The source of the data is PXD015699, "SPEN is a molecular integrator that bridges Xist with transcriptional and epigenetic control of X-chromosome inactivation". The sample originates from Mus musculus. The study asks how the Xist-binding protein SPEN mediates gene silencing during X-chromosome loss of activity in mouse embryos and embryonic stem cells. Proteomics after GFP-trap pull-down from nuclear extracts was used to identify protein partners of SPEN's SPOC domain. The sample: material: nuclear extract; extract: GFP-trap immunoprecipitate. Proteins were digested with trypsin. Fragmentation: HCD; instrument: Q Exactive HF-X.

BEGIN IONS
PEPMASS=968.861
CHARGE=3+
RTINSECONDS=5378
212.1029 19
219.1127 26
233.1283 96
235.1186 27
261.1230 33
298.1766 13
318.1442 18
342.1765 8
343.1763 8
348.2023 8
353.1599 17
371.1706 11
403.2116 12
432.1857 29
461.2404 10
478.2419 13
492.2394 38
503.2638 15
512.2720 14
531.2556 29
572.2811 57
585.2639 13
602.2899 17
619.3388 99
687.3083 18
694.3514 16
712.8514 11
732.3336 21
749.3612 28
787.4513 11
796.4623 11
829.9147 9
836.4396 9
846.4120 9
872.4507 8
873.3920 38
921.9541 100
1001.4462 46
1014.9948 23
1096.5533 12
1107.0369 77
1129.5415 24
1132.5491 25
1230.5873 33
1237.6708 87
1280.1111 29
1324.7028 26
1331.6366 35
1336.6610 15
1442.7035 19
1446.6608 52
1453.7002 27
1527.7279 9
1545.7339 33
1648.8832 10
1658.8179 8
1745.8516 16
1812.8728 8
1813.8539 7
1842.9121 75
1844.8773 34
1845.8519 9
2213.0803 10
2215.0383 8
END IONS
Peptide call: VLSSVNPVPVYTPNLSPPANAGITLPMR
Confidence in the match: about even
Labelled peaks: 403.2116: y3+, 619.3388: y12++, 787.4513: y7+, 796.4623: b8+, 1237.6708: y12+, 1324.7028: y13+, 1648.8832: y16+